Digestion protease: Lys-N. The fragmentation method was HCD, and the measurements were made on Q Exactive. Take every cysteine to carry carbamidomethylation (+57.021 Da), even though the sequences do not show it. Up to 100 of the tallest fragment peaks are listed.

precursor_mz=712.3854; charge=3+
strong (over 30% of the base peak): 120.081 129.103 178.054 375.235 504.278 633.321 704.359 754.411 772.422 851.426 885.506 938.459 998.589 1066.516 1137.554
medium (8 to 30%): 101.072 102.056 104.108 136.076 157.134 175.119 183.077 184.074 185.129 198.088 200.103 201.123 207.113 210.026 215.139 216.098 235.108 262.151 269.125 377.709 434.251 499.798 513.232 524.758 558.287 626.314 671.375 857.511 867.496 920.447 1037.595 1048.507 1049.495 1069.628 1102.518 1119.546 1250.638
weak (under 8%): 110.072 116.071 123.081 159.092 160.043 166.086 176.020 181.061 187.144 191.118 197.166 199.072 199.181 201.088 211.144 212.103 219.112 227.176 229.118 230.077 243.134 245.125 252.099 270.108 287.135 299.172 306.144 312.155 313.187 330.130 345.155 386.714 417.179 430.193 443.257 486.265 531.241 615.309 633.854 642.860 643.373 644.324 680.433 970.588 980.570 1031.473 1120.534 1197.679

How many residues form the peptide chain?
19 residues long.

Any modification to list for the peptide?
No, none to report.

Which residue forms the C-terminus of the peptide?
Arginine (R).

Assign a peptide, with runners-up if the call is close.
1) KLSNDLTILAQSFAEELSR, 0.99

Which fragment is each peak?
175.119 [y(1)], 262.151 [y(2)], 375.235 [y(3)], 504.278 [y(4)], 633.321 [y(5)], 704.359 [y(6)], 851.426 [y(7)], 938.459 [y(8)], 1066.516 [y(9)], 1137.554 [y(10)], 1250.638 [y(11)], 443.257 [b(4)], 558.287 [b(5)], 671.375 [b(6)], 772.422 [b(7)], 386.714 [b(7)++], 885.506 [b(8)], 998.589 [b(9)], 499.798 [b(9)++], 1069.628 [b(10)], 1197.679 [b(11)], 642.860 [b(12)++], 245.125 [y(2)-NH3], 486.265 [y(4)-H2O], 615.309 [y(5)-H2O], 920.447 [y(8)-H2O], 1048.507 [y(9)-H2O], 1049.495 [y(9)-NH3], 524.758 [y(9)-H2O++], 1119.546 [y(10)-H2O], 1120.534 [y(10)-NH3], 754.411 [b(7)-H2O], 377.709 [b(7)-H2O++], 867.496 [b(8)-H2O], 434.251 [b(8)-H2O++], 980.570 [b(9)-H2O], 633.854 [b(12)-H2O++], 857.511 [a(8)], 970.588 [a(9)], 157.134 [int(LA-CO)], 183.077 [int(AE-H2O)], 185.129 [int(LA)], 187.144 [int(LT-CO)], 191.118 [int(FA-CO)], 198.088 [int(QS-H2O)], 199.181 [int(IL-CO)], 200.103 [int(AQ)], 201.088 [int(AE)], 201.123 [int(LS)], 207.113 [int(SF-CO)], 215.139 [int(LT)], 216.098 [int(QS)], 219.112 [int(FA)], 227.176 [int(IL)], 229.118 [int(DL)], 230.077 [int(ND)], 235.108 [int(SF)], 243.134 [int(EL)], 269.125 [int(AQS-H2O)], 287.135 [int(AQS)], 306.144 [int(SFA)], 313.187 [int(LAQ)], 330.130 [int(AEE)], 430.193 [int(LSND)], 101.072 [imm Q], 102.056 [imm E], 120.081 [imm F]

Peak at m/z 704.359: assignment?
That's y(6) at m/z 704.359, in other words the last 6 residues (AEELSR), charge 1+.

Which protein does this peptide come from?
Golgi-associated plant pathogenesis-related protein 1 (BOX15_Mlig033836g1, A0A267EIY9), residues 288 to 306 (not unique: other genes encoding it, 3).

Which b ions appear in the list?
b4, b5, b6, b7, b8, b9, b10, b11 and b12.